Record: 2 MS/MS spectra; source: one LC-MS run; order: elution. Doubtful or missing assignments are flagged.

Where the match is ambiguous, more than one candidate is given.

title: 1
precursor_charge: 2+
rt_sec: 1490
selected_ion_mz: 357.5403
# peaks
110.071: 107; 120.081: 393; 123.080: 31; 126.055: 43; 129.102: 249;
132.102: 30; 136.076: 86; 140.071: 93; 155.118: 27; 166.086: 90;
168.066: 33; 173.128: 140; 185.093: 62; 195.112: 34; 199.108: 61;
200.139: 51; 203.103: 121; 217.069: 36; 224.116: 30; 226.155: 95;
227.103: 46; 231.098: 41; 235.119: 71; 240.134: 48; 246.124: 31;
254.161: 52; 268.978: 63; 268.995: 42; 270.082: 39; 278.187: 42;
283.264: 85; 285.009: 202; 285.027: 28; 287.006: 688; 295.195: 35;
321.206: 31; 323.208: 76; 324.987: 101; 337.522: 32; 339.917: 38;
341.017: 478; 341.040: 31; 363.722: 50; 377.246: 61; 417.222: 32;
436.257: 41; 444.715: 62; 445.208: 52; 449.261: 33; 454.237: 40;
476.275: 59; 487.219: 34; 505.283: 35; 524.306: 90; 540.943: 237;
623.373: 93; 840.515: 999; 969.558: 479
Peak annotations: no assignments
Proposed sequence: no reliable match
Measured neutral mass: 713.066 Da

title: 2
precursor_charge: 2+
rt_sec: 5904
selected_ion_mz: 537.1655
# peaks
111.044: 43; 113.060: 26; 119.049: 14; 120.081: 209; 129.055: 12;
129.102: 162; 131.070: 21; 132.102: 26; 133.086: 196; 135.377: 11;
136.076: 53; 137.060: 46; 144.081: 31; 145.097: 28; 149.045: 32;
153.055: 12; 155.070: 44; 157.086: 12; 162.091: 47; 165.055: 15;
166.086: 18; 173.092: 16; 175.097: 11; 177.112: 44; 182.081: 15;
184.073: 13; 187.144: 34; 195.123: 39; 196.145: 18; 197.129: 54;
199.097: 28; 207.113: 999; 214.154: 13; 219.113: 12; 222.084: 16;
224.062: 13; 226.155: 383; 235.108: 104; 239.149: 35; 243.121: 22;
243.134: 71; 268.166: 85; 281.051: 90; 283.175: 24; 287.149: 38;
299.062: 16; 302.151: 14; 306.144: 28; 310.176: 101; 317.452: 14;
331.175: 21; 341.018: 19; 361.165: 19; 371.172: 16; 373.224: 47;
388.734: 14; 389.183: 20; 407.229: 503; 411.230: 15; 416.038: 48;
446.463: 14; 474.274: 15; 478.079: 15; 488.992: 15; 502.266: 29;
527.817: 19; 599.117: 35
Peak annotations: no assignments
Proposed sequence: unidentified
Measured neutral mass: 1072.316 Da

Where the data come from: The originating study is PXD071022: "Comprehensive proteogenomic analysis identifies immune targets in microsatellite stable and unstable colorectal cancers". The sample comes from Homo sapiens. Experimental condition: material: primary tumor tissue (colon); clinical group: mucinous adenocarcinoma; extract: HLA class I peptides (W6/32 immunoprecipitation). Take into account that no protease digestion was applied to these peptides. Instrument = Orbitrap Ascend.